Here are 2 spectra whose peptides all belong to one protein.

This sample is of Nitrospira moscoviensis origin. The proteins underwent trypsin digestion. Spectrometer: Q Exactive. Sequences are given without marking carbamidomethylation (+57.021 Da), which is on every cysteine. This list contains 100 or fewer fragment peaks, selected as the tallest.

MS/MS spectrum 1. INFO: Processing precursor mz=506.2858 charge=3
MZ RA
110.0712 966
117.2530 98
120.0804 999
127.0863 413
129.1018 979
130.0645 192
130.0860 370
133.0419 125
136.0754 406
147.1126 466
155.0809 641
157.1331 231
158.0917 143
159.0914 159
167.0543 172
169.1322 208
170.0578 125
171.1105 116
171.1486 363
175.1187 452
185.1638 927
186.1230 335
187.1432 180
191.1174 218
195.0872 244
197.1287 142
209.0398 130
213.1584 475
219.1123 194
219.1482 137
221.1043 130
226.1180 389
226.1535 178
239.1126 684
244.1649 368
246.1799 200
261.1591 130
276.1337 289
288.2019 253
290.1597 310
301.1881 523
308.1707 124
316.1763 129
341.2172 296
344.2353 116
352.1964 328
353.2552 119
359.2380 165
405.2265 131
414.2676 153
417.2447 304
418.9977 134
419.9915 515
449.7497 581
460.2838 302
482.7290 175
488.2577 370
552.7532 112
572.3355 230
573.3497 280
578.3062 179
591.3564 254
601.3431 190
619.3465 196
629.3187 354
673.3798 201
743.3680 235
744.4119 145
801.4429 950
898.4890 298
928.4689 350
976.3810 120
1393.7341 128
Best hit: HTIPGIPGATGTIGPK, 0.99
Peak labels: imm. H (110.0712), y1-H2O (129.1018), y1-NH3 (130.0860), y1 (147.1126), b2-H2O (221.1043), int(PGA) (226.1180), y2-H2O (226.1535), b2 (239.1126), y2 (244.1649), y3 (301.1881), b3 (352.1964), y4 (414.2676), y10++ (449.7497), b5-H2O (488.2577), y6 (572.3355), a6 (591.3564), b6-H2O (601.3431), b6 (619.3465), y7 (673.3798), y8 (744.4119), y9 (801.4429), y10 (898.4890)

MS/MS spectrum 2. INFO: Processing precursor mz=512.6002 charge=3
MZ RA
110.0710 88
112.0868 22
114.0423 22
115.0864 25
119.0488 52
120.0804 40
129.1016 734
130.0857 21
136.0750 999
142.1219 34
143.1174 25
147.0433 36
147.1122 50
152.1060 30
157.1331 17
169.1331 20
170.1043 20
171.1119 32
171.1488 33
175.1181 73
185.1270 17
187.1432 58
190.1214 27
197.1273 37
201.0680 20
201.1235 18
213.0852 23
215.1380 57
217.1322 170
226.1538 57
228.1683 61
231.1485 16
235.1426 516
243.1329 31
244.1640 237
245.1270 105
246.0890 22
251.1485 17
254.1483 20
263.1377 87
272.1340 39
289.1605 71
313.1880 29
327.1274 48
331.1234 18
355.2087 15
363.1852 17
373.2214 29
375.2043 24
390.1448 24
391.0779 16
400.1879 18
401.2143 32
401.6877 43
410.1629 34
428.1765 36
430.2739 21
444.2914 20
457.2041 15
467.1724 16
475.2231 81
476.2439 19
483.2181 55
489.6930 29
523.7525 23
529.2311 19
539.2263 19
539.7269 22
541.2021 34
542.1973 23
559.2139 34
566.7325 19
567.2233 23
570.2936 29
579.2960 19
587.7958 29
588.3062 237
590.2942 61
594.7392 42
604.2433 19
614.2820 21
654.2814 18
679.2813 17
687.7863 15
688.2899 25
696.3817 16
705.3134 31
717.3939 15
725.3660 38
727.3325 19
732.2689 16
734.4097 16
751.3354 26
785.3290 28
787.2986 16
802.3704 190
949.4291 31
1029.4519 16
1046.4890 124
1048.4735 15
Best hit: YVVKPFPDNTMPK, 0.99
Peak labels: imm. F (120.0804), y1-H2O (129.1016), y1-NH3 (130.0857), imm. Y (136.0750), y1 (147.1122), int(PD) (213.0852), y2-H2O (226.1538), int(VK) (228.1683), a2 (235.1426), y2 (244.1640), b2-H2O (245.1270), b2 (263.1377), int(PDN) (327.1274), int(DNT) (331.1234), int(KPF) (373.2214), y3 (375.2043), y7++ (401.6877), int(PDNT) (428.1765), int(PFPD) (457.2041), y8++ (475.2231), y4 (476.2439), y9++ (523.7525), int(PDNTM) (559.2139), y10++ (587.7958), y5 (590.2942), y6-NH3 (688.2899), y6 (705.3134), b6-NH3 (717.3939), b6 (734.4097), y7 (802.3704), y8 (949.4291), y9-NH3 (1029.4519), y9 (1046.4890)

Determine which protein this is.
Putative dihem cytochrome c (NITMOv2_3642, A0A0K2GGR8).

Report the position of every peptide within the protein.
HTIPGIPGATGTIGPK (342-357), YVVKPFPDNTMPK (394-406).

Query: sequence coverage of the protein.
Covered: 29 of 437 residues = 7%.